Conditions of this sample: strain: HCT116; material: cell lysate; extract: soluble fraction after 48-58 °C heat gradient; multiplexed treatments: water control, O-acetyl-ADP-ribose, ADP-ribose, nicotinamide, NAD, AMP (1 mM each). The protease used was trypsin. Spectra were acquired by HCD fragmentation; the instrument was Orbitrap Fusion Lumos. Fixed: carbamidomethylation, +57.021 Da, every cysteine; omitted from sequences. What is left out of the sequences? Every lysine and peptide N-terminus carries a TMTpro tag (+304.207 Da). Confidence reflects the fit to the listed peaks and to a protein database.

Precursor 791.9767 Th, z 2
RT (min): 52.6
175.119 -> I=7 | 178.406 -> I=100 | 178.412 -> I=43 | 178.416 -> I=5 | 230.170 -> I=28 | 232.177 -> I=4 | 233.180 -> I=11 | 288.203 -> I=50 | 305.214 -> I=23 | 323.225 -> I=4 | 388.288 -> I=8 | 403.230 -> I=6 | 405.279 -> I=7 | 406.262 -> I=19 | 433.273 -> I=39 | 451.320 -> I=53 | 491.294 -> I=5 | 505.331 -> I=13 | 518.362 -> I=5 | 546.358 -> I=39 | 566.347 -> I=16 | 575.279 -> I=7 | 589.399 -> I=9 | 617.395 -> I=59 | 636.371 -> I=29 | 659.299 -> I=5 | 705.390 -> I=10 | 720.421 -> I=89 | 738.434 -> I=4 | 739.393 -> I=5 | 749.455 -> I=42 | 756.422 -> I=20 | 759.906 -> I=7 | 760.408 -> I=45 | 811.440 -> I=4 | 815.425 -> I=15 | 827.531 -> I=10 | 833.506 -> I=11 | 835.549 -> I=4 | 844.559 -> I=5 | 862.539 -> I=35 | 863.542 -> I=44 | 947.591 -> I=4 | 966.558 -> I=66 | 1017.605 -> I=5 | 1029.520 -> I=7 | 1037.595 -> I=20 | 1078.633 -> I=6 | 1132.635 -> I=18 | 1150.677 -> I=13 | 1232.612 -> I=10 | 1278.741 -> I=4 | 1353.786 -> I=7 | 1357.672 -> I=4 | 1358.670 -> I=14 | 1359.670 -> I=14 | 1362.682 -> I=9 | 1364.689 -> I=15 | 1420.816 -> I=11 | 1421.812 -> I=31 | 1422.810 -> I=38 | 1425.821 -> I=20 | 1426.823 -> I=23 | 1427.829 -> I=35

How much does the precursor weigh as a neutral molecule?
The expression (m/z − 1.00728) × 2 evaluates to 1581.939 Da.

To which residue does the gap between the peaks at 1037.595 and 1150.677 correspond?
For a gap of 113.082, the match is leucine or isoleucine (L/I), with residue mass 113.084.

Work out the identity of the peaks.
y5 = 966.56; b3 = 617.40; y1 = 451.32; b1 = 433.27; b2 = 546.36; intact tag = 305.21; y6 = 1037.60; y3 = 756.42; b7 = 1132.64; y2 = 566.35; y7 = 1150.68; b5 = 827.53; a3 = 589.40; a1 = 405.28; y3-NH3 = 739.39; b6 = 1017.61; a2 = 518.36

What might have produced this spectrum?
QLAPIW(kyn)DK, 0.90

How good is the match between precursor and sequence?
The deviation from the calculated m/z of 791.9761 is +0.8 ppm.